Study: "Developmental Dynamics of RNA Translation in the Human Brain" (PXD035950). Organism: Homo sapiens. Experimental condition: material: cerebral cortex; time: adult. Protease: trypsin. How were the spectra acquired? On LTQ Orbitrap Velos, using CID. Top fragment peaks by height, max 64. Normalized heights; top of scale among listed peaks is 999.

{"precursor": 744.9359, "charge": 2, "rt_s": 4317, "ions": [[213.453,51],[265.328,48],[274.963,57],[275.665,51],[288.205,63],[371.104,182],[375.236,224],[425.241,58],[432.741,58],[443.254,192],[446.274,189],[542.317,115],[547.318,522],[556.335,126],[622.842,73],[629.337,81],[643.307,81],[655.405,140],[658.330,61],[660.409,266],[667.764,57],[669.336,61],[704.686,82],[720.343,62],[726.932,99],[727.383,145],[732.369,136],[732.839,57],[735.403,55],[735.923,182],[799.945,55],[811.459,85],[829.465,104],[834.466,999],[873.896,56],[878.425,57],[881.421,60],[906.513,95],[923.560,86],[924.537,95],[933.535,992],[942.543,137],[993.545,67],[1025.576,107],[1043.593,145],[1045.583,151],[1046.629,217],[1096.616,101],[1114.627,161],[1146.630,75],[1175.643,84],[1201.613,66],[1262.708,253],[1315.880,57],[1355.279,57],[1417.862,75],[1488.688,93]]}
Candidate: LISQ(+0.98)IVSSITASLR (95%)
Chemical formula: C65H117N17O22
Calculated monoisotopic mass: 1487.8559 Da
Explained intensity: 68%
Bond coverage: 10 of 13
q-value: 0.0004
Measured neutral mass: 1487.857 Da
Peak assignments: 834.466 y8; 933.535 y9; 547.318 y5; 660.409 y6; 1262.708 y12; 375.236 y3; 1046.629 y10; 443.254 b4; 446.274 y4; 735.923 p-H2O^2; 1114.627 b11; 1043.593 b10; 655.405 b6; 942.543 b9; 556.335 b5; 1025.576 b10-H2O; 829.465 b8; 1096.616 b11-H2O; 924.537 b9-H2O; 811.459 b8-H2O; 1175.643 y11; 622.842 y12-H2O^2; 288.205 y2; 425.241 b4-H2O